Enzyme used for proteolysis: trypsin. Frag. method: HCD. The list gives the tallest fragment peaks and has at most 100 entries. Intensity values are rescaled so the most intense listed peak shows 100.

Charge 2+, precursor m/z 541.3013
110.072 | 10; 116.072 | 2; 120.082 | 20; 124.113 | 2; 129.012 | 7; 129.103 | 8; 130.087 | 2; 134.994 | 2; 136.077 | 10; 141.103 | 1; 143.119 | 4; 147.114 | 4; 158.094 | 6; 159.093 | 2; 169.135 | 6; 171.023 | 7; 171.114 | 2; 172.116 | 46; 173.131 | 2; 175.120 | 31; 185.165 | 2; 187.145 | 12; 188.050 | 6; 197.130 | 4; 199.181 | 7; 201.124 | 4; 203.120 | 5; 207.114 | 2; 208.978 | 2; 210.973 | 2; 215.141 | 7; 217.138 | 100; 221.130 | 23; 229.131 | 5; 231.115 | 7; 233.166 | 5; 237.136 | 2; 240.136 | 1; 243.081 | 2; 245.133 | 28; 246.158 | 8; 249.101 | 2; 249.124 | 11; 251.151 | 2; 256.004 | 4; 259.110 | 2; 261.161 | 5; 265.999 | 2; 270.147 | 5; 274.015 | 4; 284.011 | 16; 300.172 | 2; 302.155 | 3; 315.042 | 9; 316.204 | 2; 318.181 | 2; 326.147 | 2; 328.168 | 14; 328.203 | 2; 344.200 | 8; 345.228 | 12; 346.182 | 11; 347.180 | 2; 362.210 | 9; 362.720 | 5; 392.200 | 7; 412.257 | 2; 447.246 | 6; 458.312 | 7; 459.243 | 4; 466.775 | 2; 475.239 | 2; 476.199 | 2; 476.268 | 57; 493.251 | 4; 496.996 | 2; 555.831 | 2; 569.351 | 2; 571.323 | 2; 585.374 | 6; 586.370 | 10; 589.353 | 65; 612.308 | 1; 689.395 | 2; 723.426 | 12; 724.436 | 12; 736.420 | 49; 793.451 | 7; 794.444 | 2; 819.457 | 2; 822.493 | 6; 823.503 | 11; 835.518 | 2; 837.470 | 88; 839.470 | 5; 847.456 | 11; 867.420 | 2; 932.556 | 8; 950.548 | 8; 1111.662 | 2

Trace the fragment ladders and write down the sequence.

The precursor ion (m/z 541.3013, charge 2+) has a neutral mass of 1080.588 Da.

Reading the y ions from the C-terminus, with water plus a proton (19.018) as the start:
y1 175.120: +156.102 = R
y2 246.158: +71.038 = A
y3 345.228: +99.070 = V
y4 476.268: +131.040 = M
y5 589.353: +113.085 = L/I
y6 736.420: +147.067 = F
y7 837.470: +101.050 = T
y8 950.548: +113.078 = L/I
What remains between the final y ion and the whole peptide (MH+)? 131.05 = M

From the N-terminus, the b series, with one proton (1.007) as its origin:
b2 245.133: +244.126 = maybe F + P, or L/I + M; order not shown
b3 346.182: +101.049 = T
b4 493.251: +147.069 = F

Assigned peptide MLTFIMVAR, theoretical mass 1080.582 Da. Caveat: nothing in these steps tells L from I.

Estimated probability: 99%
Fragment assignments: immonium F = 120.082, internal VA-CO = 143.119, y1-NH3 = 158.094, internal VA = 171.114, y1 = 175.120, internal LT-CO = 187.145, internal LT-H2O = 197.130, internal LT = 215.141, a2 = 217.138, internal TF-CO = 221.130, y2-NH3 = 229.131, internal TF-H2O = 231.115, internal FI-CO = 233.166, b2 = 245.133, y2 = 246.158, internal TF = 249.124, internal FI = 261.161, internal MVA = 302.155, b3-H2O = 328.168, y3-NH3 = 328.203, internal IMV = 344.200, y3 = 345.228, b3 = 346.182, internal LTF = 362.210, internal FIM = 392.200, y4-NH3 = 459.243, y8-H2O++ = 466.775, b4-H2O = 475.239, y4 = 476.268, b4 = 493.251, y5 = 589.353, y6 = 736.420, y7-H2O = 819.457, y7 = 837.470, y8 = 950.548